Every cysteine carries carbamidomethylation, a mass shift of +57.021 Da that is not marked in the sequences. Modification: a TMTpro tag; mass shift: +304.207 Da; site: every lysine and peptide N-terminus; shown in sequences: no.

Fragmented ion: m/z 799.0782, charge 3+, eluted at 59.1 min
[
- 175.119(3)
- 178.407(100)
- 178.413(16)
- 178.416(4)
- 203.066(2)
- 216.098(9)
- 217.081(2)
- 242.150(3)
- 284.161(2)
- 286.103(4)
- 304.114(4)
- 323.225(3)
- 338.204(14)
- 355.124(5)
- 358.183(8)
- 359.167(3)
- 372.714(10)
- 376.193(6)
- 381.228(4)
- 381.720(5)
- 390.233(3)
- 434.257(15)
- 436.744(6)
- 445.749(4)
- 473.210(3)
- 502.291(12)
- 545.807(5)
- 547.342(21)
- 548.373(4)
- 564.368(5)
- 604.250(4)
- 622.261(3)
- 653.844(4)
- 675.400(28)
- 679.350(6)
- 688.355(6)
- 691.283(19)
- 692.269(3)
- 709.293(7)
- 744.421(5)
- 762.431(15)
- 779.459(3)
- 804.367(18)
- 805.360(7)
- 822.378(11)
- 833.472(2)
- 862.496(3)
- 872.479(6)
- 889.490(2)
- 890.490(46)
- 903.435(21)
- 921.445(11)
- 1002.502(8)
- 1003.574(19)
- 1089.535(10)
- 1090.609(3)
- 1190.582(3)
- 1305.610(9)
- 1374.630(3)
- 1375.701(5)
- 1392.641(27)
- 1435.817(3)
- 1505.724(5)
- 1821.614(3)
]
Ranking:
1. ELQSQISDTS(-h2o)VVLSMDNSR | 0.45
2. ELQSQISDTSVVLSMD(-h2o)NSR | 0.25
3. ELQSQISDTSVVLS(-h2o)MDNSR | 0.10
Peaks accounted for under the best match:
ion	m/z
b5	890.490
b3	675.400
y13	1392.641
b2	547.342
y8-H2O	903.435
b6	1003.574
y6-H2O	691.283
y7-H2O	804.367
b1	434.257
b4	762.431
y7	822.378
y8	921.445
y10	1089.535
y12	1305.610
int. QS	216.098
y3-H2O	358.183
y9-H2O	1002.502
y6	709.293
y3	376.193
b5-H2O	872.479
b4-H2O	744.421
b10	1375.701
y14	1505.724
int. DTS(-h2o)	286.103
int. SDT	304.114
y5-H2O	604.250
b7	1090.609
y11	1190.582
y6-NH3	692.269
int. LQ	242.150
y13-H2O	1374.630
y5	622.261
a5	862.496
y4-H2O	473.210
y3-NH3	359.167
y1	175.119
int. SD	203.066
int. DT	217.081

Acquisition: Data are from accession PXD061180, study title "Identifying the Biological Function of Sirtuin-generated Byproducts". This sample is of Homo sapiens origin. Experimental condition: strain: HCT116; material: cell lysate; extract: soluble fraction after 48-58 °C heat gradient; multiplexed treatments: water control, O-acetyl-ADP-ribose, ADP-ribose, nicotinamide, NAD, AMP (1 mM each). Enzyme used for proteolysis: trypsin. The mass spectrometer used was Orbitrap Fusion Lumos, with HCD as the fragmentation method.